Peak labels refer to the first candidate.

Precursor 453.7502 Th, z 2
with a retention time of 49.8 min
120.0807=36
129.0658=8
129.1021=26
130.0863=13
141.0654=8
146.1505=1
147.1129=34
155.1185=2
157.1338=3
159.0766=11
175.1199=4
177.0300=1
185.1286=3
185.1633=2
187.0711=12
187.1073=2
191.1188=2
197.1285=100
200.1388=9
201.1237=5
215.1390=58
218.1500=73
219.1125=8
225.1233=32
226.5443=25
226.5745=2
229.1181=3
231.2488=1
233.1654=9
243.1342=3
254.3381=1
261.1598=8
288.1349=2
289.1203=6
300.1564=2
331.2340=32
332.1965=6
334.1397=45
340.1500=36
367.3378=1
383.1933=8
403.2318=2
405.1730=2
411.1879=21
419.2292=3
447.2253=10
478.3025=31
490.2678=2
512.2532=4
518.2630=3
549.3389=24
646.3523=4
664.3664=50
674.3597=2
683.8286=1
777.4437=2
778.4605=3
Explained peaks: 147.11 [y1 +K], 218.15 [y2 +A], 331.23 [y3 +I], 478.30 [y4 +F], 549.34 [y5 +A], 664.37 [y6 +D], 777.44 [y7 +L], 243.13 [b2 +EL], 129.10 [y1-18], 130.09 [y1-17], 200.14 [y2-18], 201.12 [y2-17], 646.35 [y6-18], 225.12 [b2-18], 340.15 [b3-18], 411.19 [b4-18], 215.14 [a2], 157.13 [int(IA-28)], 159.08 [int(DA-28)], 185.13 [int(IA)], 187.07 [int(DA)], 191.12 [int(AF-28)], 219.11 [int(AF)], 229.12 [int(LD)], 233.17 [int(FI-28)], 261.16 [int(FI)], 300.16 [int(LDA)], 332.20 [int(AFI)], 334.14 [int(DAF)], 403.23 [int(AFIA)], 447.23 [int(LDAF)], 120.08 [immonium F]
What it could be:
1. ELDAFIAK (0.99)
Modifications: none; Calculated monoisotopic mass: 905.4858 Da; Share of listed intensity explained: 76%; Bond coverage: 7 of 7; Measured neutral mass: 905.486 Da; Order not shown by the fragments: none

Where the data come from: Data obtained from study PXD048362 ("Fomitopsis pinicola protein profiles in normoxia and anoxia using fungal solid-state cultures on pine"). The sample is from Fomitopsis pinicola. Protein cleavage by trypsin. The mass spectrometer used for acquisition was Orbitrap Exploris 480.